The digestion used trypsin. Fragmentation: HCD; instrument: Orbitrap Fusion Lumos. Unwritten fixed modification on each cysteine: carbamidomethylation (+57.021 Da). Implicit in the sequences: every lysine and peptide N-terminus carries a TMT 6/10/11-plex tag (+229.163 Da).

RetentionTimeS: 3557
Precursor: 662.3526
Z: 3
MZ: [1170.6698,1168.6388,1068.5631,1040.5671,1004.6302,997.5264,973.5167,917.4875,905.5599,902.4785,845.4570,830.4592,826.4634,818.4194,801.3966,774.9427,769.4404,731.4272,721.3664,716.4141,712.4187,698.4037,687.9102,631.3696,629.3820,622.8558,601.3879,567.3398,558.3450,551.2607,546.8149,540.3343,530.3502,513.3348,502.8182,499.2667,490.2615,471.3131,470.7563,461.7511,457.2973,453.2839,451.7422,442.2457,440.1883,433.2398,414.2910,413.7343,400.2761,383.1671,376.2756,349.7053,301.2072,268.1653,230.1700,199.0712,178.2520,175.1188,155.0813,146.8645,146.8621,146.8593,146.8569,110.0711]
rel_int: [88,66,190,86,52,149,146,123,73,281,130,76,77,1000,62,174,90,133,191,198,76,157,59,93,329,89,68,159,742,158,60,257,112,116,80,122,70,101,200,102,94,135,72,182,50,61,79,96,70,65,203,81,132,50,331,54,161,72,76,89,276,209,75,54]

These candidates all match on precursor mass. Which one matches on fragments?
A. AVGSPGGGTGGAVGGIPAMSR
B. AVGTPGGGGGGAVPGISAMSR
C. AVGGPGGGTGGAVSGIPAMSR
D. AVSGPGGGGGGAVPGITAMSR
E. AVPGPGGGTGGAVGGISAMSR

It's B: AVGTPGGGGGGAVPGISAMSR. Matched ions (b and y): 6 for A, 14 for B, 8 for C, 5 for D and 5 for E.

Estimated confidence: high, 99%
Peak labels: y1 at 175.12, tag ion at 230.17, int AVP at 268.17, b1 at 301.21, int PGGGGG at 383.17, b2 at 400.28, b3 at 457.30, a4 at 530.35, b4-H2O at 540.33, y5 at 551.26, b4 at 558.35, b6 at 712.42, y7 at 721.37, b7 at 769.44, y8-NH3 at 801.40, y8 at 818.42, b8 at 826.46, y9 at 917.49, b11 at 997.53, a12 at 1040.57, b12 at 1068.56